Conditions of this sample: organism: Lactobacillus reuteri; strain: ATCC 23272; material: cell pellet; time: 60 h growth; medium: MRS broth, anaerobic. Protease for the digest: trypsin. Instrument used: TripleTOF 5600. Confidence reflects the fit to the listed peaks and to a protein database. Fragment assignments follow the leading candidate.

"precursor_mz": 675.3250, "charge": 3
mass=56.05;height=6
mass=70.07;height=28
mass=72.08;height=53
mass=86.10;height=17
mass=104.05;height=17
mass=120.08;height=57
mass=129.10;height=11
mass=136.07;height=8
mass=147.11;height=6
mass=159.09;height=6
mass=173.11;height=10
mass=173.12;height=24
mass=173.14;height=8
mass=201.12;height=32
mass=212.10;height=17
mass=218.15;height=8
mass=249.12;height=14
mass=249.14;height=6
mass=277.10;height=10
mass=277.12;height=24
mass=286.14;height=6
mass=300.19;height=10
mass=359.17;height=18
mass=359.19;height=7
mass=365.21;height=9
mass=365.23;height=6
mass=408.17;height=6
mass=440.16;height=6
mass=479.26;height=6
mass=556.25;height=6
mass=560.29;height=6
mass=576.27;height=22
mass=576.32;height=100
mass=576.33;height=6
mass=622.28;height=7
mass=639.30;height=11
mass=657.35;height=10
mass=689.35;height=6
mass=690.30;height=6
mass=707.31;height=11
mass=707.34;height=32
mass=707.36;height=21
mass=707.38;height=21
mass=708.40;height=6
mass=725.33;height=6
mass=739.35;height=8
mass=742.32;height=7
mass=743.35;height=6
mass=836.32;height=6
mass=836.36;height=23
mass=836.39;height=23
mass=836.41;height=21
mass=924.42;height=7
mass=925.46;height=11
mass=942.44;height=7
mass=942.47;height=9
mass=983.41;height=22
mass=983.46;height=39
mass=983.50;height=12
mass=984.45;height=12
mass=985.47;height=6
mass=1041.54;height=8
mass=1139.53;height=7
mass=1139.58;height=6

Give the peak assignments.
147.11  y1 +K
218.15  y2 +A
365.23  y3 +F
479.26  y4 +N
576.32  y5 +P
707.36  y6 +M
836.39  y7 +E
983.46  y8 +F
1139.58  y10 +GV
201.12  b2 +TV
300.19  b3 +V
657.35  b6 +WNG
942.44  b9 +PMG
1041.54  b10 +V
129.10  y1-H2O
690.30  y6-NH3
639.30  b6-H2O
924.42  b9-H2O
925.46  b9-NH3
173.12  a2
212.10  PN internal
249.12  FE-CO internal
277.12  FE internal
359.17  PNF internal
408.17  FEM internal
70.07  Imm-P
72.08  Imm-V
104.05  Imm-M
120.08  Imm-F
159.09  Imm-W

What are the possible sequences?
TVVWNGPMGVFEMPNFAK (confident, 99%)

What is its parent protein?
Phosphoglycerate kinase (pgk, B2G616, Limosilactobacillus reuteri), residues 319 to 336.

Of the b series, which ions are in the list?
b2, b3, b6, b9 and b10.

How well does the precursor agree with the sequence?
The error is -8.1 ppm, given a calculated m/z of 675.3305.

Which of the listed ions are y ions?
y1, y2, y3, y4, y5, y6, y7, y8 and y10.